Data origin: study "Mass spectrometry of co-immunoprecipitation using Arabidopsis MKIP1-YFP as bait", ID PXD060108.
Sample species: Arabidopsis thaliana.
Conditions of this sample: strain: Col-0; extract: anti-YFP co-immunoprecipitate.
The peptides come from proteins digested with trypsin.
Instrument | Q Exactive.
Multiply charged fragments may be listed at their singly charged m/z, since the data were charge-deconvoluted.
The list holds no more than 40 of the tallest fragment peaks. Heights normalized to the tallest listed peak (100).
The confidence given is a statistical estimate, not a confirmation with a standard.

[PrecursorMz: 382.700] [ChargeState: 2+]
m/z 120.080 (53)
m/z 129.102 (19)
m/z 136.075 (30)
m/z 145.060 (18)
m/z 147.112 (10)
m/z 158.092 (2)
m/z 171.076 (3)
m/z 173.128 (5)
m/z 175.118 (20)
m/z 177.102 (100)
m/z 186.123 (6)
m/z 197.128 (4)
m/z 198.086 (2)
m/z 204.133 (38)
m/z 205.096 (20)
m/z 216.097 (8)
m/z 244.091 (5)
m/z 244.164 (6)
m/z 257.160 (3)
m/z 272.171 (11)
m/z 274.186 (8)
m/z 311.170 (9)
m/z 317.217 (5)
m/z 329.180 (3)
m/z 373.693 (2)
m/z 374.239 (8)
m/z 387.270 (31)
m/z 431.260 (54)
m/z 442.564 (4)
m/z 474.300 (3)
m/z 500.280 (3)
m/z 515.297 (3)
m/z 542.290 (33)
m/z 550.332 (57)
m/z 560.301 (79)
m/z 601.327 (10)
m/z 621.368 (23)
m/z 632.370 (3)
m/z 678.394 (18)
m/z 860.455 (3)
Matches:
1. GFEGGIGK - 99%
Modifications: none | Molecular formula: C34H53N9O11 | Monoisotopic mass: 763.3865 Da | Cleavages seen: 6 of 7 | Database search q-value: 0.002 | Observed mass: 763.385 Da | Order taken from the database: G1-F2
Fragment matches: y1 +K 147.112; y2 +G 204.133; y3 +I 317.217; y4 +G 374.239; y5 +G 431.260; y6 +E 560.301; b2 +GF 205.096; y1-18 129.102; y2-18 186.123; y6-18 542.290; a2 177.102; precursor-18^2 373.693; internal-EGG 244.091; imm. F 120.080